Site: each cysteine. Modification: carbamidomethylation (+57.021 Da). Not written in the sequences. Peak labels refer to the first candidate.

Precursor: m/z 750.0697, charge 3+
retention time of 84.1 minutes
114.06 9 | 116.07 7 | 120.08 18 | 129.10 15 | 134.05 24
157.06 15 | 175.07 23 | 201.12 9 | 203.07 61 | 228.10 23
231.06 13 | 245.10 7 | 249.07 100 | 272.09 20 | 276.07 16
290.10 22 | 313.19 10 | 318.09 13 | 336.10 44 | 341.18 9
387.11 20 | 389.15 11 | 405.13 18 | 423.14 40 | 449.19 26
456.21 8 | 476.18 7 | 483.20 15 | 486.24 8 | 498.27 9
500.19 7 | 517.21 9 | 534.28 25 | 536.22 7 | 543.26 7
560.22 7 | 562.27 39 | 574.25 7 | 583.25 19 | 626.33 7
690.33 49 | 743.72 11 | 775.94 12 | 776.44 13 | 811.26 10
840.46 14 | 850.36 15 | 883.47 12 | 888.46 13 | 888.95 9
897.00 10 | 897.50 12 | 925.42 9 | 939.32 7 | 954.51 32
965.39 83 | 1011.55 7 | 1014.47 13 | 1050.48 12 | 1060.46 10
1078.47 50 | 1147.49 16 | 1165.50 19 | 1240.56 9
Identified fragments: y8 = 883.47, y14^2 = 775.94, y15^2 = 840.46, y16^2 = 897.00, y17^2 = 954.51, b1 = 114.06, b2 = 228.10, b3 = 341.18, b4 = 456.21, y1-H2O = 129.10, a3 = 313.19, y14^2 13C = 776.44, y16^2 13C = 897.50
Peptide matches:
#1 (ac)-ANIDIEGILKQQPDDGRVPK (0.90)
PTMs: acetylation on the N-terminus; Elemental formula: C97H162N28O33; Calculated monoisotopic mass: 2247.1859 Da; Explained intensity: 15%; Order not fixed by the main ion series: G7-Q12, P13-K20
Probably co-isolated: FGPM(ox)IQCDLSSDD/2 at m/z 750.80, with y1 = 134.05, y2 = 249.07, y3 = 336.10, y4 = 423.14, b4 = 449.19, y5 = 536.22, b5 = 562.27, b6 = 690.33, b7 = 850.36, b8 = 965.39, b9 = 1078.47, b10 = 1165.50

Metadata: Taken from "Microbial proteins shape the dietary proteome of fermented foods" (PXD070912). Experimental condition: material: tempeh; extract: SDS lysate, S-Trap tryptic peptides. Protein cleavage by trypsin. Acquired on Orbitrap Exploris 480 with HCD.